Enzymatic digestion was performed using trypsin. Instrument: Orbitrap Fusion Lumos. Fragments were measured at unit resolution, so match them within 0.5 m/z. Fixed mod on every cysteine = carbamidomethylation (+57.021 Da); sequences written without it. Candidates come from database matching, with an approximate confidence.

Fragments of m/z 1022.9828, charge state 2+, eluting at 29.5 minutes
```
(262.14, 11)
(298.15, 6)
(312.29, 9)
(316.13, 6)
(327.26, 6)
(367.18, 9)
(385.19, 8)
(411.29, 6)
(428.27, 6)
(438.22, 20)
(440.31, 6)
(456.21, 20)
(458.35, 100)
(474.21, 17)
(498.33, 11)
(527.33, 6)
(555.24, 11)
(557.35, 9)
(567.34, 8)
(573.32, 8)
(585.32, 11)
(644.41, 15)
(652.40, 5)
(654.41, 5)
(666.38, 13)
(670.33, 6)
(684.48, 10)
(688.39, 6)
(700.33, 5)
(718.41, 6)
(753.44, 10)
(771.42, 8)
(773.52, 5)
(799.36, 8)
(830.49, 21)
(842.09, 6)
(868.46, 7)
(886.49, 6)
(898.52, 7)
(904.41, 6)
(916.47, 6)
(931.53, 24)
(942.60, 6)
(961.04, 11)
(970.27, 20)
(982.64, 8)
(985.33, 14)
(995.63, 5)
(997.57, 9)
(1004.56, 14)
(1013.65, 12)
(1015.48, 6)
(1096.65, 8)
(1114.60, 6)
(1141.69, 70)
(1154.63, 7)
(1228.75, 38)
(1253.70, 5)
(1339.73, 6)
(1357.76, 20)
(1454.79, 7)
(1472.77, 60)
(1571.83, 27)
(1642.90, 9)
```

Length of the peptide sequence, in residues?
Number of residues: 20.

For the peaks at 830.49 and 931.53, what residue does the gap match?
The observed gap, 101.04, agrees with the residue mass of threonine (T), 101.05.

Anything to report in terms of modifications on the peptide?
No, nothing to report.

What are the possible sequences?
  EGESAVDESPITGESVPVDK (0.99)

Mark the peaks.
262.14: y2; 458.35: y4; 557.35: y5; 644.41: y6; 773.52: y7; 830.49: y8; 931.53: y9; 1141.69: y11; 1228.75: y12; 1357.76: y13; 1472.77: y14; 1571.83: y15; 1642.90: y16; 316.13: b3; 474.21: b5; 573.32: b6; 688.39: b7; 904.41: b9; 1114.60: b11; 440.31: y4-H2O; 1339.73: y13-H2O; 1454.79: y14-H2O; 298.15: b3-H2O; 385.19: b4-H2O; 456.21: b5-H2O; 555.24: b6-H2O; 670.33: b7-H2O; 799.36: b8-H2O; 886.49: b9-H2O; 1096.65: b11-H2O

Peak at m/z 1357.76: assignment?
The signal at m/z 1357.76 corresponds to y13, namely the last 13 residues (ESPITGESVPVDK), charge 1+.

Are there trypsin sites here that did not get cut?
None were missed.